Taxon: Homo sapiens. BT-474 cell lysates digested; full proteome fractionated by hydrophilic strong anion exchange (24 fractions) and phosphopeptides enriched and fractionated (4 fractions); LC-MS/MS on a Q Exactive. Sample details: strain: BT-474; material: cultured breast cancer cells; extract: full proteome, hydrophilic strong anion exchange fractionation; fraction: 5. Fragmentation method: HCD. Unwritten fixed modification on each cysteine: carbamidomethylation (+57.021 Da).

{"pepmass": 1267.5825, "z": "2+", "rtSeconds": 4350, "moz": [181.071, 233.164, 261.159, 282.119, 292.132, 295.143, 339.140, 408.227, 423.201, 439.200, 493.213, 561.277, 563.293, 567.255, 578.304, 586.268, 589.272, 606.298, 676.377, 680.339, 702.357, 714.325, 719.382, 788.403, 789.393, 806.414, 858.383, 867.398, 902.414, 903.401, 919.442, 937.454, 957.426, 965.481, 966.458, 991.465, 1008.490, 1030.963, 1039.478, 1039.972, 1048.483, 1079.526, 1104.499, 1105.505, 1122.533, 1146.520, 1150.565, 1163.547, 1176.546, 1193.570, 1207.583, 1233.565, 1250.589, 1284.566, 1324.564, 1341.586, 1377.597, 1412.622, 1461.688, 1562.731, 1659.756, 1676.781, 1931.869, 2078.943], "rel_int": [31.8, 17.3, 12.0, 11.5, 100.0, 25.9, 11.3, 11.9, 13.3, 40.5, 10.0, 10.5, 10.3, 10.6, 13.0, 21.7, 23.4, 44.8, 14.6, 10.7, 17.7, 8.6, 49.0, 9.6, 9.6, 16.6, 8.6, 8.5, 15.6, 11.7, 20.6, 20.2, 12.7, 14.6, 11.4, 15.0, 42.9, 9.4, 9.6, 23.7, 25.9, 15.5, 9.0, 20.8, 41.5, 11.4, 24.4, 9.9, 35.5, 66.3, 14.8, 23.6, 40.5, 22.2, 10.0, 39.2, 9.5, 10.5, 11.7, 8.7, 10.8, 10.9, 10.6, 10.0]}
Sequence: (carb)-HTGPGILSMANAGPNTNGSQFFIC (confidence 99%)
Modifications: carbamylation on the N-terminus
Molecular formula: C108H164N32O35S2
Theoretical neutral mass: 2533.1478 Da
Precursor error: +1.0 ppm
Backbone bonds with an ion: 20 of 23
Protein: Peptidyl-prolyl cis-trans isomerase A (PPIA, P62937)
Position in protein: 92-115
Measured neutral mass: 2533.150 Da
Residues whose order the peaks leave open: P4-G5, P14-N15, I23-C24
Fragment annotation: 292.13 (y2), 439.20 (y3), 586.27 (y4), 714.33 (y5), 858.38 (y7), 1284.57 (y11), 1341.59 (y12), 1412.62 (y13), 181.07 (b1), 282.12 (b2), 339.14 (b3), 493.21 (b5), 606.30 (b6), 719.38 (b7), 806.41 (b8), 937.45 (b9), 1008.49 (b10), 1122.53 (b11), 1193.57 (b12), 1250.59 (b13), 1461.69 (b15), 1562.73 (b16), 1676.78 (b17), 867.40 (b18++), 1048.48 (b21++), 1324.56 (y12-NH3), 788.40 (b8-H2O), 919.44 (b9-H2O), 1105.51 (b11-NH3), 1176.55 (b12-NH3), 1233.57 (b13-NH3), 1659.76 (b17-NH3), 1931.87 (b20-NH3), 2078.94 (b21-NH3), 1039.48 (b21-H2O++), 1039.97 (b21-NH3++), 578.30 (a6), 233.16 (internal FI-CO), 261.16 (internal FI), 295.14 (internal FF), 408.23 (internal FFI), 423.20 (internal QFF)